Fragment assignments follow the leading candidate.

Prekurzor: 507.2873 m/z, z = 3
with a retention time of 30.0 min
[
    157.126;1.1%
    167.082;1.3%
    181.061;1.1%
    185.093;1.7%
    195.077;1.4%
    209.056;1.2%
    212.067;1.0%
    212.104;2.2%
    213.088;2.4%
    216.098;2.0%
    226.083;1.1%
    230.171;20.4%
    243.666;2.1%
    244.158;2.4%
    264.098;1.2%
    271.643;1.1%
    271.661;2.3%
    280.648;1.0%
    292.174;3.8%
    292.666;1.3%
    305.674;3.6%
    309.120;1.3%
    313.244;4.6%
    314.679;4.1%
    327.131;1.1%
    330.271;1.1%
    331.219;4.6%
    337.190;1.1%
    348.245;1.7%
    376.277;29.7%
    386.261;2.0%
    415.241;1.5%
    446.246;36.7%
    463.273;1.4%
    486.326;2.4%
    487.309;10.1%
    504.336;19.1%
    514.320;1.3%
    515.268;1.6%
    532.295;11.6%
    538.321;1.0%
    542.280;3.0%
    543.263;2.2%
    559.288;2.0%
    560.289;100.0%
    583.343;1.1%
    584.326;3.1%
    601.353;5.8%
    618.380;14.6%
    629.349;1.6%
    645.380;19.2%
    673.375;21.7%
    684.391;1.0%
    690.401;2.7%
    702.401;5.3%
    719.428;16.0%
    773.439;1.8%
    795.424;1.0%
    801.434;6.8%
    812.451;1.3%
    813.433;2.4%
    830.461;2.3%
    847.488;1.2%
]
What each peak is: 216.098 = int. TN | 230.171 = cleaved tag | 244.158 = y2-17^2+ | 331.219 = b1 | 376.277 = y1 | 415.241 = y5-18^2+ | 446.246 = b2 | 486.326 = y2-18 | 487.309 = y2-17 | 504.336 = y2 | 532.295 = a3 | 542.280 = b3-18 | 543.263 = b3-17 | 560.289 = b3 | 601.353 = y3-17 | 618.380 = y3 | 645.380 = a4 | 673.375 = b4 | 702.401 = y4-17 | 719.428 = y4 | 773.439 = a5 | 801.434 = b5 | 830.461 = y5-17 | 847.488 = y5
Candidate sequences:
1) [TMT6plex]-TDNIQTNQK[TMT6plex] 0.99
Matched intensity: 83% | Bonds covered: 8 of 8 | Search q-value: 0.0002 | Protein: Ergic53, isoform A (ergic53, Q9V3A8) | Residues: 413-421 | Taxon: Drosophila melanogaster | Observed mass: 1518.840 Da | Stretches of unproven order: none

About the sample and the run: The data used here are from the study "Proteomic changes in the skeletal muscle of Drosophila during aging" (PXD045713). The analysed material came from Drosophila melanogaster. Sample conditions: run type: fraction series; strain: w1118; material: thorax (skeletal muscle), male; mixed conditions: age 1 week and 8 weeks; fraction: 10. The proteins were cleaved with trypsin. How were the spectra acquired? On Orbitrap Fusion, using HCD.